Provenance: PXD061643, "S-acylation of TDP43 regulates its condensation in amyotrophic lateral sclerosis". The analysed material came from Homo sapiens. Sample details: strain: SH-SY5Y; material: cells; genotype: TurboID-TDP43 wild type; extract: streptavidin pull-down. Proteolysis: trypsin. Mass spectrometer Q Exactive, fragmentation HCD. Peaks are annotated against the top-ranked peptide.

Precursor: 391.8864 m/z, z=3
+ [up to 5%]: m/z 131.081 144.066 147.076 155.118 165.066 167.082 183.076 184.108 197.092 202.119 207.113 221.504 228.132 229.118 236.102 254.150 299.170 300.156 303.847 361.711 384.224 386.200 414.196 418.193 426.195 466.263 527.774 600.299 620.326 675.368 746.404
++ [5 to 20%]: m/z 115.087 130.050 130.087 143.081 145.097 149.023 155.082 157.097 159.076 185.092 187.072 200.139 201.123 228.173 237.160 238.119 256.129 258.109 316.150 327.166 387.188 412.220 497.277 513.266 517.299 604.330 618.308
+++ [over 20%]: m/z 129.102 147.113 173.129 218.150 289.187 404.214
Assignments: 129.102: y1-H2O, 130.087: y1-NH3, 145.097: y3++, 147.113: y1, 200.139: y2-H2O, 201.123: y2-NH3, 218.150: y2, 228.173: b2, 258.109: int DAA, 289.187: y3, 300.156: int IDA, 316.150: int SID, 386.200: y4-H2O, 387.188: y4-NH3, 404.214: y4, 517.299: y5, 604.330: y6, 675.368: y7, 746.404: y8
Sequence: VKP(ox)SAASIDAAK
ID confidence: 70%